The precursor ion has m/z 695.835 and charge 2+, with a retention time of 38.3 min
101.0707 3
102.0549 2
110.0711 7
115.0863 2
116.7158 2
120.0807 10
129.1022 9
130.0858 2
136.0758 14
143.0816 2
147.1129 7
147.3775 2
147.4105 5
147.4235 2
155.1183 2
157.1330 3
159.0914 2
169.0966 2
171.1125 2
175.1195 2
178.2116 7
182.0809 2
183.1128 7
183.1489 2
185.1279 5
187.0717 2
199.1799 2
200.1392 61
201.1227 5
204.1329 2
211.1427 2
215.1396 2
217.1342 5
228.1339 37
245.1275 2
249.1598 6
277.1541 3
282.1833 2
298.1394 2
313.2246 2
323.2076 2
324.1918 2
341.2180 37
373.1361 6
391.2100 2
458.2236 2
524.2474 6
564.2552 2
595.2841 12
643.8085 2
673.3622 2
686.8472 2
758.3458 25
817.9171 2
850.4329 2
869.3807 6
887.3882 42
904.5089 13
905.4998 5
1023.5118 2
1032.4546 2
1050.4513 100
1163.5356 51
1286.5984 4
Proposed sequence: NLLYEYAREGY (confidence 99%)
Modifications: none
Chemical formula: C64H91N15O20
Explained intensity: 73%
Backbone bonds with an ion: 7 of 10
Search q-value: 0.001
Precursor neutral mass: 1389.655 Da
Peptide ends: one end was not made by the enzyme
Peak assignments: {"imm E": 102.0549, "imm Y": 136.0758, "y1": 182.0809, "int EG": 187.0717, "a2": 200.1392, "b2": 228.1339, "int LY-CO": 249.1598, "int LY": 277.1541, "a3": 313.2246, "b3-H2O": 323.2076, "b3-NH3": 324.1918, "b3": 341.2180, "int YAR": 391.2100, "y4": 524.2474, "y5": 595.2841, "y6": 758.3458, "y7-H2O": 869.3807, "y7": 887.3882, "y8": 1050.4513, "y9": 1163.5356}

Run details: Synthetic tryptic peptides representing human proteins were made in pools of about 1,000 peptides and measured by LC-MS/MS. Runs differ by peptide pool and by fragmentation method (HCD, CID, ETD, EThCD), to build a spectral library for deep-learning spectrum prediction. Sample conditions: run type: standard; material: synthetic tryptic peptide pool. Instrument: Orbitrap Fusion ETD, HCD. No biological sample was used; the peptides were synthesised.